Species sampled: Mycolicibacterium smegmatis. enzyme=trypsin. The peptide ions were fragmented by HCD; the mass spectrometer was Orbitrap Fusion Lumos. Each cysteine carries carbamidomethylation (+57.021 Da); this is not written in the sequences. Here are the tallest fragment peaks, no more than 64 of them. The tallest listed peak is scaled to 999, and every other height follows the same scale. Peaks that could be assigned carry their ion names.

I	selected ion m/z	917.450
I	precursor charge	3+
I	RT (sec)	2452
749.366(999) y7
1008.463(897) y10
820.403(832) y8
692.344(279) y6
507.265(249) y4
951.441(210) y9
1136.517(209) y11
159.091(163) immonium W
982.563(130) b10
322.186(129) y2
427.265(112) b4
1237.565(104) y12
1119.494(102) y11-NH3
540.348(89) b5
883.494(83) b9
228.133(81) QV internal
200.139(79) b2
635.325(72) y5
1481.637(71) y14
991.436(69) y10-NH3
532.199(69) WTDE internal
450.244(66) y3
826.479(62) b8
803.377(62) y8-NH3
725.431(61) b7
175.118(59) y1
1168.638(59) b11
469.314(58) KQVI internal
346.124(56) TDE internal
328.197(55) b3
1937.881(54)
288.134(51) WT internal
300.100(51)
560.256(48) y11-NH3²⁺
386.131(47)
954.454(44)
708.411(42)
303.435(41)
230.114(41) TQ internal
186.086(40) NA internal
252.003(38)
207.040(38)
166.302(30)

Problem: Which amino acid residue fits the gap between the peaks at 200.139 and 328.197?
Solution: A residue mass of 128.059, that of glutamine (Q), matches the observed gap of 128.058.

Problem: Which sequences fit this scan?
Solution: AKQVINATGVWTDETQGMAGGQGQFR (99%)